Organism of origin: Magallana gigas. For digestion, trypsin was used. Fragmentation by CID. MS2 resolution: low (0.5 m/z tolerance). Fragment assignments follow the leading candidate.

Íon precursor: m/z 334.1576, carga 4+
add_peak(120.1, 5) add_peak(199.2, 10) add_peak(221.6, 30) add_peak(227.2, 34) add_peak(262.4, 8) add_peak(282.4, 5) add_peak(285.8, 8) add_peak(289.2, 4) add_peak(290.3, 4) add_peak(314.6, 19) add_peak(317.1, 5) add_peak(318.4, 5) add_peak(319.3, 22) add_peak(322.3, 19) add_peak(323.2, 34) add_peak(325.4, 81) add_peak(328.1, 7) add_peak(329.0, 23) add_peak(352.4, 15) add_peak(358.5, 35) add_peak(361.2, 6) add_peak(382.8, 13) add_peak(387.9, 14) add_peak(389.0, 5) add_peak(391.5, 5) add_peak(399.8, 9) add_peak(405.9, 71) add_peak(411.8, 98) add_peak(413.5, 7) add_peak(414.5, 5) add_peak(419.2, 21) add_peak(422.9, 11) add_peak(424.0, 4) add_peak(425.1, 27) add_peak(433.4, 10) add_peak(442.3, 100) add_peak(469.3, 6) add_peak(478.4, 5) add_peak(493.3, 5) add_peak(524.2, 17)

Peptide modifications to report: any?
The answer is yes: carbamidomethylation on C2.

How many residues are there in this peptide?
It contains 10 residues.

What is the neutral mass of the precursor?
Taking the proton mass 1.00728 off the m/z and then multiplying by 4 gives 1332.601 Da.

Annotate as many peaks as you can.
322.3 y2+ +FR; 469.3 y3+ +F; 285.8 y4++ +T; 422.9 y6++ +HH; 325.4 y7+++ +E; 358.5 y8+++ +V; 411.8 y9+++ +C(+57.02); 361.2 b3+ +TC(+57.02)V; 314.6 b5++ +EH; 382.8 b6++ +H; 433.4 b7++ +T; 120.1 immonium F

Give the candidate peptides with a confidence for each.
TC(+57.02)VEHHTFFR - confident, 99%

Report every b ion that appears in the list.
b3, b5, b6 and b7.

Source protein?
Band 4.1-like protein 3 (CGI_10015239, K1RFT1), residues 456 to 465 (shared; other genes: 6).